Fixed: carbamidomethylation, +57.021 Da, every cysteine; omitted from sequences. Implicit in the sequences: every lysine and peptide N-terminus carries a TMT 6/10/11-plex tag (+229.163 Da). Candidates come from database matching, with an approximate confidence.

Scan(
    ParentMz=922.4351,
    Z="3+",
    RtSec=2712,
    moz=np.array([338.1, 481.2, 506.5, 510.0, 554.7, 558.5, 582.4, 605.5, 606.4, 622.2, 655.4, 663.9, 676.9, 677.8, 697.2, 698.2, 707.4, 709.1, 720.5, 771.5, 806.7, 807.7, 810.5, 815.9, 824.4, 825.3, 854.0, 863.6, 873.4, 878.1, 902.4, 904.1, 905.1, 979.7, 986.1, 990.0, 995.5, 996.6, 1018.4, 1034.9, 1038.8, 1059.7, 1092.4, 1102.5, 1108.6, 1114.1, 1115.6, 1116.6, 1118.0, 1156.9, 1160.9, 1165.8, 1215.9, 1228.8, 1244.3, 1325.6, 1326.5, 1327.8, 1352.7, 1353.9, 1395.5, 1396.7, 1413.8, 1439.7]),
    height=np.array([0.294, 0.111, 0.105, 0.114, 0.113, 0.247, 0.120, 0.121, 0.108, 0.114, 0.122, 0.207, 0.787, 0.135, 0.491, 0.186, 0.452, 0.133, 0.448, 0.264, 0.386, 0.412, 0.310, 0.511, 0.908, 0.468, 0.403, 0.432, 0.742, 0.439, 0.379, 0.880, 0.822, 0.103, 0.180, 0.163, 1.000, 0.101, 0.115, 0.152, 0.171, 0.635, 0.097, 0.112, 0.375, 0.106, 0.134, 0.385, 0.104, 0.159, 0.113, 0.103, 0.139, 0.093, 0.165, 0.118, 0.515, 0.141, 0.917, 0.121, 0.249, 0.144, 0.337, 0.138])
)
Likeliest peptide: YIS[Phospho]QEEGPLSPFLGQLDEDYR
Estimated probability: 70%
Other possibilities: Y[Phospho]ISQEEGPLSPFLGQLDEDYR, probability 30%
Taxon: Homo sapiens; Measured neutral mass: 2764.283 Da
Fragment matches, taking the likeliest candidate:
- 338.1: y2
- 506.5: b2
- 582.4: y4
- 655.4: b3-H2O
- 676.9: y11^2
- 697.2: y5
- 698.2: y5 M+1
- 707.4: b10^2
- 720.5: y12^2
- 810.5: y6
- 854.0: y15^2
- 986.1: b16-H3PO4^2
- 995.5: y8
- 996.6: y8 M+1
- 1059.7: b6
- 1108.6: y9
- 1115.6: b8-H3PO4
- 1116.6: b7
- 1156.9: b18^2
- 1165.8: b19-H3PO4^2
- 1228.8: b9-H3PO4
- 1326.5: b9
- 1352.7: y11
- 1413.8: b10
- 1439.7: y12

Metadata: organism=Homo sapiens. The study asks which protein expression and phosphorylation changes follow microtubule depolymerization by vincristine in G1-phase primary acute lymphoblastic leukemia cells. Elutriated G1 cells were treated with vehicle or vincristine for 12 h, with or without palbociclib pretreatment to block death induction, in biological triplicate and measured by TMT-multiplexed phosphoproteomics and total proteomics. The sample: strain: ALL-5 primary acute lymphoblastic leukemia cells; material: cells (G1 phase, elutriated); health: acute lymphoblastic leukemia; medium: Iscove's Modified Dulbecco's Medium with supplements; extract: phosphopeptide enriched (TiO2 and Fe-NTA). Proteins were proteolysed with trypsin. Note that the instrument was Orbitrap Fusion Lumos. Expect fragment mass errors of up to 0.5 m/z.